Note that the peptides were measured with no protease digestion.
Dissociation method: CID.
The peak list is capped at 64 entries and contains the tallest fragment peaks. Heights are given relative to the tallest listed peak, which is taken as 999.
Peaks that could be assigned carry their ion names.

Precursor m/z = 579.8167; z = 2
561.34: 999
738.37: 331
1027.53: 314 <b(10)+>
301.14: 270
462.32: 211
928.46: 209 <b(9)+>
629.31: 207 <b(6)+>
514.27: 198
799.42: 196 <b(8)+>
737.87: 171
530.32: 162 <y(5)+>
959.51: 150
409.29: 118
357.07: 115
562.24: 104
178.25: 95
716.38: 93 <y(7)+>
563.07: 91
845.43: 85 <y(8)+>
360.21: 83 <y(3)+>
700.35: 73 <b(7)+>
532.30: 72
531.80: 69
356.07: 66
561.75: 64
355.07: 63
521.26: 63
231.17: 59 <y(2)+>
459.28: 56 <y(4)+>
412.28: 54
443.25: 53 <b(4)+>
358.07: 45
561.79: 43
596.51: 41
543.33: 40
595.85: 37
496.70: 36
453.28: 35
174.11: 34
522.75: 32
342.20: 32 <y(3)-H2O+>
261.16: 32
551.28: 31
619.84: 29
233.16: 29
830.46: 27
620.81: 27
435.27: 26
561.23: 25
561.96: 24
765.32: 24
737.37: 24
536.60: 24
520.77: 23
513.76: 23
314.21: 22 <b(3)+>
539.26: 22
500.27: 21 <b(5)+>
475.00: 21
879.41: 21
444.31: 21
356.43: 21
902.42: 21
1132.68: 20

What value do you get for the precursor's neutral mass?
From (m/z − 1.00728) × 2 we get 1157.619 Da.

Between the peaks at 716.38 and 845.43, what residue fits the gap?
A gap of 129.05 fits glutamate (E), residue mass 129.04.

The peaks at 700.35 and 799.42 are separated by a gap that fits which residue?
They sit 99.07 apart, and that matches valine (V) (residue mass 99.07).

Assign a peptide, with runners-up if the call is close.
SLLEGEAVEVI (high, 99%)